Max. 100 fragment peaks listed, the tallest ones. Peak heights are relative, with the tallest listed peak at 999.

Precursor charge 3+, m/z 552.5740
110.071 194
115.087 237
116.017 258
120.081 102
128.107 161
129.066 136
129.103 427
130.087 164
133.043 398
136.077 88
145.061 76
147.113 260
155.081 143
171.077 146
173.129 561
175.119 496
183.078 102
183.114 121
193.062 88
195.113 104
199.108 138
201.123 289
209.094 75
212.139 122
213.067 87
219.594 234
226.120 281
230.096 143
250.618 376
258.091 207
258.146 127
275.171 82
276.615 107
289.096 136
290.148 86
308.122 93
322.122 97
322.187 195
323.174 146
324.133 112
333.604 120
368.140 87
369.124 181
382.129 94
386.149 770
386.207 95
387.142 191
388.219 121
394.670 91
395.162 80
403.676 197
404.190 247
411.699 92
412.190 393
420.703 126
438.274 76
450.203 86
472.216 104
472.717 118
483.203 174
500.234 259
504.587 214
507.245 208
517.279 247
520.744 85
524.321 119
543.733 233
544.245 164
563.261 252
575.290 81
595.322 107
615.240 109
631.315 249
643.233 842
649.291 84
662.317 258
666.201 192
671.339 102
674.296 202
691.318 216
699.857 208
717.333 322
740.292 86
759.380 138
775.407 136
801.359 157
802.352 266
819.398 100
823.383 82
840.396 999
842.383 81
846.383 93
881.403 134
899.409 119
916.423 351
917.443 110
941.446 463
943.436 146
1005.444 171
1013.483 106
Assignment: C[Carbamidomethyl]PQPC[Carbamidomethyl]PPQQC[Carbamidomethyl]QQK (confidence 99%)
Precursor neutral mass: 1654.700 Da; Order not fixed by the main ion series: C1-P2, P7-Q8, C10-Q11
Peak assignments:
ion	m/z
y1-H2O	129.103
y1-NH3	130.087
a1	133.043
y1	147.113
a2	230.096
b2	258.091
y2-NH3	258.146
y2	275.171
internal PQP	323.174
b3-H2O	368.140
b3-NH3	369.124
b3	386.149
y3-NH3	386.207
y7-NH3++	450.203
b4	483.203
y8++	507.245
y4	563.261
a5	615.240
b5	643.233
y5-NH3	674.296
y5	691.318
b6	740.292
y6-NH3	802.352
y7-NH3	899.409
y7	916.423
y8	1013.483

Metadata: This one is from Homo sapiens. Experimental condition: material: laser-microdissected glomeruli from FFPE kidney biopsy. Cleavage enzyme: trypsin. Precursors were fragmented using HCD; instrument: Orbitrap Fusion Lumos.